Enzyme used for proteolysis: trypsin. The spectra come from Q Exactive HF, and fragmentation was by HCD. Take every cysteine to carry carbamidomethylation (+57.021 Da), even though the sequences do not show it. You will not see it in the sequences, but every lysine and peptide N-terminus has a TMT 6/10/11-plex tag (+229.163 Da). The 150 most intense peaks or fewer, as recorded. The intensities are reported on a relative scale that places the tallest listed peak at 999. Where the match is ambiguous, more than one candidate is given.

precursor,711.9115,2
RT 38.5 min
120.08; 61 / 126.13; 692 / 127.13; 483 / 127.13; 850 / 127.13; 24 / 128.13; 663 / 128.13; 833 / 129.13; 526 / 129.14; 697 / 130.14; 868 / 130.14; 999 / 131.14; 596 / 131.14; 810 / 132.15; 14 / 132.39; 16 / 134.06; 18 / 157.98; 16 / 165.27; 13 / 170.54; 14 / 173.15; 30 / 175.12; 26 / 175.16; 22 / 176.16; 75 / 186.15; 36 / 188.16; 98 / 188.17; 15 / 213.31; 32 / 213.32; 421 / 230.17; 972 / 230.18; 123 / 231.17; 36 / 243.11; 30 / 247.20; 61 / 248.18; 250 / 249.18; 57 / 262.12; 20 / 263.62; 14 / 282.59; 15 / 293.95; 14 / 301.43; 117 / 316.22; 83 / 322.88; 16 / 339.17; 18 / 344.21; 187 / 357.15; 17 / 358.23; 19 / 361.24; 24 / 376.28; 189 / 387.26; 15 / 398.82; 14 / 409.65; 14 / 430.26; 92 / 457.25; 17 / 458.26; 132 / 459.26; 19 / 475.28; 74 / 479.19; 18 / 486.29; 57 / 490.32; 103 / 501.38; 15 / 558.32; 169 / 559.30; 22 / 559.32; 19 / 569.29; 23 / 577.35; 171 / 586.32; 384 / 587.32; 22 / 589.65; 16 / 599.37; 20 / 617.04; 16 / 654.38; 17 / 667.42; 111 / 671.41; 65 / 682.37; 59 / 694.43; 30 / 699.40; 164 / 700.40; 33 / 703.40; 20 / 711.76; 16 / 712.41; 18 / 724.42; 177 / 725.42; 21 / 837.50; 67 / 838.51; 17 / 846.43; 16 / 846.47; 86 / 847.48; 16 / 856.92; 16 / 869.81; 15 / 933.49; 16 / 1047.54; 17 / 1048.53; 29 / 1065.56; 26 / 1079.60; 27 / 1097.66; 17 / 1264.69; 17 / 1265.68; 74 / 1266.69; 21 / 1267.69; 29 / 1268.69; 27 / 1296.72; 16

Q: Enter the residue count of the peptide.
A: Length: 8 residues.

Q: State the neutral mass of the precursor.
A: M = (m/z − 1.00728) × 2 = 1421.808 Da.

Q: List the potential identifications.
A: {"NNQIFSNK": "99%"}

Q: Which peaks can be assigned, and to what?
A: 120.08 is imm F, 126.13 is tag reporter, 127.13 is tag reporter, 127.13 is tag reporter, 127.13 is tag reporter, 128.13 is tag reporter, 128.13 is tag reporter, 129.13 is tag reporter, 129.14 is tag reporter, 130.14 is tag reporter, 130.14 is tag reporter, 131.14 is tag reporter, 131.14 is tag reporter, 132.15 is tag reporter 13C, 230.17 is cleaved tag, 231.17 is cleaved tag 13C, 243.11 is internal-NQ, 316.22 is a1, 344.21 is b1, 376.28 is y1, 430.26 is a2, 458.26 is b2, 459.26 is b2 13C, 490.32 is y2, 558.32 is a3, 559.32 is a3 13C, 569.29 is b3-NH3, 577.35 is y3, 586.32 is b3, 587.32 is b3 13C, 671.41 is a4, 682.37 is b4-NH3, 699.40 is b4, 700.40 is b4 13C, 703.40 is precursor-NH3++, 724.42 is y4, 725.42 is y4 13C, 837.50 is y5, 838.51 is y5 13C, 846.47 is b5, 933.49 is b6, 1047.54 is b7, 1079.60 is y7

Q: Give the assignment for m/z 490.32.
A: Ion y2 is the peak at m/z 490.32: the last 2 residues (NK), charge 1+.